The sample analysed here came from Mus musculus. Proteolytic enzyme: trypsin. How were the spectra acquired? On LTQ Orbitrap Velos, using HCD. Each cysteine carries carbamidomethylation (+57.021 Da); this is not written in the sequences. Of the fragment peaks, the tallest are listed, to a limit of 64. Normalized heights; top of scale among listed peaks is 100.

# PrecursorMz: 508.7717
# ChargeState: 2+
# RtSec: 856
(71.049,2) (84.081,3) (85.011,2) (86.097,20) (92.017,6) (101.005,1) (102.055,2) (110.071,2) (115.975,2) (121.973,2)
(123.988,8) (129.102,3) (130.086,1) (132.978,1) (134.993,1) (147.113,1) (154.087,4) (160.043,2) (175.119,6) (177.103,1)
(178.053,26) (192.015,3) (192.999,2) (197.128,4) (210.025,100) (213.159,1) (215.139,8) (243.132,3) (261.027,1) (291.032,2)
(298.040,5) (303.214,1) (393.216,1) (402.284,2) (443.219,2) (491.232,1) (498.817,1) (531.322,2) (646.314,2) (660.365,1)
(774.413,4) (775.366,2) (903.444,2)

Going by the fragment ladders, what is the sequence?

The neutral mass of the precursor (m/z 508.7717, 2+) is 1015.529 Da.

y series, C-terminal end first, starting from the mass of water plus a proton (19.018):
y1 147.113: +128.095 = K
y2 303.214: +156.101 = R
y3 402.284: +99.070 = V
y4 531.322: +129.038 = E
y5 660.365: +129.043 = E
y6 774.413: +114.048 = N
y7 903.444: +129.031 = E
Last y ion to MH+: 113.09 = L/I

Answer: the peptide is IENEEVRK, with calculated mass 1015.530 Da. Caveat: nothing in these steps tells L from I.

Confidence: 99%
Explained peaks:
147.113: y1
303.214: y2
402.284: y3
531.322: y4
660.365: y5
774.413: y6
903.444: y7
243.132: b2
129.102: y1-H2O
130.086: y1-NH3
443.219: y7-H2O 2+
215.139: a2
84.081: K-NH3 immonium
86.097: L/I immonium
102.055: E immonium